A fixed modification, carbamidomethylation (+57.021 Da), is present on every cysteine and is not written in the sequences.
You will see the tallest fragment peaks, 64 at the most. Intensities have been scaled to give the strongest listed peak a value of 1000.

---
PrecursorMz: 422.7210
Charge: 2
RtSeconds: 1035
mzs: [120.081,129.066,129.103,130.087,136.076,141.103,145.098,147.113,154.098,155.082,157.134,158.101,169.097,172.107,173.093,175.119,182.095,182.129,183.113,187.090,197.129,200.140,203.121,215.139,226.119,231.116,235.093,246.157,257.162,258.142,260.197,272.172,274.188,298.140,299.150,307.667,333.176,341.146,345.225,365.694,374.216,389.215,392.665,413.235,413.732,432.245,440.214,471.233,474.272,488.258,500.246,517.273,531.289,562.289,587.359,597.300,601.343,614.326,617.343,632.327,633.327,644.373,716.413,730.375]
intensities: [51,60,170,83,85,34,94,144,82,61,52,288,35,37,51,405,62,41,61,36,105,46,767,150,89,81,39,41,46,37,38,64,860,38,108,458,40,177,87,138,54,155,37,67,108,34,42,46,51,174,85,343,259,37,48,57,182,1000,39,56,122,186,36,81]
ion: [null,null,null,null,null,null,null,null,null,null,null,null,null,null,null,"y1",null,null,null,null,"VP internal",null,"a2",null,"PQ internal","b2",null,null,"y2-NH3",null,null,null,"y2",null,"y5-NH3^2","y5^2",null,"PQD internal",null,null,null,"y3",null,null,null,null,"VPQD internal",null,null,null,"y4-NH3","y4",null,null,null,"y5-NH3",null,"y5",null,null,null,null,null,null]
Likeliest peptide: MVPQDVR
Estimated confidence: very high
Share of listed intensity explained: 55% | Bonds covered: 5 of 6 | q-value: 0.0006 | Neutral mass: 843.427 Da | Order not shown by the fragments: M1-V2

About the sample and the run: Material from Moorella thermoacetica ATCC 39073 was analysed. Sample details: strain: ATCC 39073. Peptides were produced with trypsin as the protease. How were the spectra acquired? On Orbitrap Fusion Lumos, using HCD.